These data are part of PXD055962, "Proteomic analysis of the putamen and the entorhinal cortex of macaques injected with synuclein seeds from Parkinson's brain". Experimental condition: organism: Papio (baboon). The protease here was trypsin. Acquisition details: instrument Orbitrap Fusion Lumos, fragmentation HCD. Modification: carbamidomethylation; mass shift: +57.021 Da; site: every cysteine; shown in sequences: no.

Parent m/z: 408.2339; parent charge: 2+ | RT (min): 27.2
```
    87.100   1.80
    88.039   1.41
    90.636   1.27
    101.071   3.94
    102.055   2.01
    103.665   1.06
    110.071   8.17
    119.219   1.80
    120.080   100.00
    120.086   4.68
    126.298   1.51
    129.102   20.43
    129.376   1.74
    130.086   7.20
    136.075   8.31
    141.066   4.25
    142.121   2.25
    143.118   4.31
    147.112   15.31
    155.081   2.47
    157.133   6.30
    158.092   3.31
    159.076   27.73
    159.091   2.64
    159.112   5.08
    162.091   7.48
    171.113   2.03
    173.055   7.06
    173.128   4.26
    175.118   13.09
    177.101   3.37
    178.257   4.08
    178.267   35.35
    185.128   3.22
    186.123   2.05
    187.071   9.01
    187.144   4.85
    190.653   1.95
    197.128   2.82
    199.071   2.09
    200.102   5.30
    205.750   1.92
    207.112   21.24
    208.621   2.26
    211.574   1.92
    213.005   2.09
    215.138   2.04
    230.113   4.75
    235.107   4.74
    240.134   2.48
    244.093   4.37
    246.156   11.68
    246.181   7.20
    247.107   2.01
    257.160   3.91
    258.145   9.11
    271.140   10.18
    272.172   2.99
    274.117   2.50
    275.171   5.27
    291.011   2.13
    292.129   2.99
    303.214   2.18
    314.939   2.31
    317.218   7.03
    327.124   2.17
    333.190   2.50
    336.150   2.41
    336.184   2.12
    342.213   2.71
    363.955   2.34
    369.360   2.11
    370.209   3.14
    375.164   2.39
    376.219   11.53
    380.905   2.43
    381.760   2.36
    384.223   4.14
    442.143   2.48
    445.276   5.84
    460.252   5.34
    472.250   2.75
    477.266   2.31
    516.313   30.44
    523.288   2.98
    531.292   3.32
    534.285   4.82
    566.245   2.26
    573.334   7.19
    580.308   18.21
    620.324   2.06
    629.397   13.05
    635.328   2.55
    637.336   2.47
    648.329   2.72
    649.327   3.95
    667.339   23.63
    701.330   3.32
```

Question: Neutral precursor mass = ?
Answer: 814.453 Da, found by subtracting 1.00728 from the m/z and multiplying the difference by 2.

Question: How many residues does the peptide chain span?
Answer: Peptide length = 8 residues.

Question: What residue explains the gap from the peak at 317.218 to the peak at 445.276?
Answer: The step is 128.058; glutamine (Q) has residue mass 128.059 and matches it.

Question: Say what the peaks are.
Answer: y1 (147.112); y2 (246.181); y3 (317.218); y4 (445.276); y5 (516.313); y6 (629.397); b2 (187.071); y1-H2O (129.102); y1-NH3 (130.086); a1 (88.039); a2 (159.076); immonium Q (101.071)

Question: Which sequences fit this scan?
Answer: DAIAQAVK
Confidence: 0.99
Competing matches: nothing close
Likely also present: FSGFTQK/2 at m/z 407.71, with b2 (235.107); y2 (275.171); b3 (292.129); y3 (376.219); y4 (523.288); y5 (580.308); y6 (667.339)